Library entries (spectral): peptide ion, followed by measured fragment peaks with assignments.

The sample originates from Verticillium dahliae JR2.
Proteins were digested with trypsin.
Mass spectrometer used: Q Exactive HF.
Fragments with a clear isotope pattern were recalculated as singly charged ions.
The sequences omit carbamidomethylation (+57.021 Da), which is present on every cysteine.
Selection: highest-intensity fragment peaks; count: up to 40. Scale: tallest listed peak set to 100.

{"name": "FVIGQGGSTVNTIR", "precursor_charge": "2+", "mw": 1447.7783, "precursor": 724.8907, "mz": [101.0717, 120.0811, 136.0763, 143.1181, 171.1125, 171.1496, 175.1192, 186.0879, 188.1405, 201.1238, 219.1496, 222.4761, 229.1191, 247.1446, 271.2020, 288.2050, 299.1715, 310.1767, 328.1869, 360.2294, 389.2534, 503.2953, 515.3213, 602.3596, 610.4418, 703.4132, 790.4401, 847.4652, 904.4874, 907.4455, 1015.5224, 1022.4814, 1032.5424, 1071.5553, 1072.5415, 1089.5667, 1121.5391, 1184.6396, 1202.6439, 1220.5985], "intensity": [6.2, 36.9, 2.7, 2.7, 8.2, 7.6, 10.9, 4.0, 2.9, 19.0, 60.7, 2.7, 19.2, 57.8, 3.1, 2.7, 9.7, 3.4, 7.4, 2.8, 6.0, 8.9, 20.2, 8.7, 9.2, 6.7, 10.0, 21.1, 82.7, 6.6, 4.0, 21.2, 21.4, 2.6, 8.3, 100.0, 13.5, 3.8, 45.8, 3.7], "assignment": ["immonium Q", "immonium F", "", "int(IG-CO)", "int(IG)", "", "y1", "int(GQ)", "", "int(TV)", "a2", "", "", "b2", "", "y2", "int(IGQ)", "", "", "b3", "y3", "y4", "", "y5", "", "y6", "y7", "y8", "y9", "", "y10-NH3", "", "y10", "y11-H2O", "y11-NH3", "y11", "", "y12-H2O", "y12", ""]}
Est. probability: 90%

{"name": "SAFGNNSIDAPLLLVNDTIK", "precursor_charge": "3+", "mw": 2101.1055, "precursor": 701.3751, "mz": [147.1124, 159.0771, 183.1497, 199.1808, 211.1450, 213.0510, 227.1747, 260.1956, 270.0723, 313.1136, 324.2276, 331.1237, 341.1091, 361.2441, 412.1836, 426.1984, 430.1905, 454.1943, 476.2750, 543.2799, 590.3171, 601.3451, 617.2565, 678.2856, 689.3832, 714.4253, 751.3500, 785.4625, 802.4723, 822.3828, 906.3878, 915.5530, 948.5289, 959.4235, 960.4025, 977.4243, 1028.6392, 1061.5903, 1125.6831, 1187.5703], "intensity": [5.1, 9.4, 23.6, 5.3, 19.2, 9.1, 4.4, 4.6, 43.2, 20.9, 14.4, 4.7, 82.3, 11.2, 4.8, 15.0, 8.9, 32.8, 7.8, 8.8, 38.3, 37.9, 16.2, 4.5, 94.7, 29.8, 4.6, 51.8, 100.0, 4.4, 16.4, 70.3, 81.2, 7.8, 13.1, 20.6, 28.4, 8.6, 34.4, 9.4], "assignment": ["y1", "b2", "int(PL-CO)", "int(LL-CO)", "int(PL)", "", "int(LL)", "y2", "", "int(NDT-H2O)", "int(PLL)", "int(NDT)", "", "y3", "", "", "int(NSID)", "", "y4", "", "y5", "", "", "b7", "y6", "", "", "", "y7", "", "b9", "y8", "", "b10-H2O", "b10-NH3", "b10", "y9", "", "y10", "b12"]}
Est. probability: 99%

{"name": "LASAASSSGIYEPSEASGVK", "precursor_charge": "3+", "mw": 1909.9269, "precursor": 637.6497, "mz": [136.0760, 147.1127, 157.0972, 157.1343, 159.0768, 159.1130, 185.0923, 185.1286, 223.1557, 230.1142, 251.1506, 254.1509, 265.1186, 293.1126, 296.1267, 301.1493, 303.2025, 390.2374, 461.2713, 503.2500, 530.2252, 564.2937, 590.3112, 600.2986, 628.2928, 677.3456, 696.3309, 714.3380, 715.3673, 732.3577, 756.3992, 757.3735, 774.3997, 827.4310, 845.4295, 885.4335, 903.4455, 1030.5067, 1066.5081, 2365.1943], "intensity": [25.3, 4.6, 3.0, 5.1, 2.8, 4.0, 3.2, 5.9, 1.5, 1.5, 3.2, 1.8, 6.1, 7.4, 2.4, 1.5, 3.5, 6.3, 8.8, 1.5, 2.1, 1.6, 4.3, 3.1, 3.1, 15.5, 1.8, 4.8, 3.1, 5.2, 2.3, 1.6, 100.0, 3.0, 3.0, 6.9, 13.0, 3.9, 22.2, 2.0], "assignment": ["immonium Y", "y1", "int(GV)", "a2", "int(AS)", "", "int(PS)", "b2", "", "int(ASA)", "", "b3-H2O", "int(YE-CO)", "int(YE)", "", "int(ASAA)", "y3", "y4", "y5", "int(IYEP)", "", "", "y6", "", "", "y7", "", "b9-H2O", "", "b9", "y8-H2O", "y8-NH3", "y8", "b10-H2O", "b10", "y9-H2O", "y9", "", "y10", ""]}
Est. probability: 99%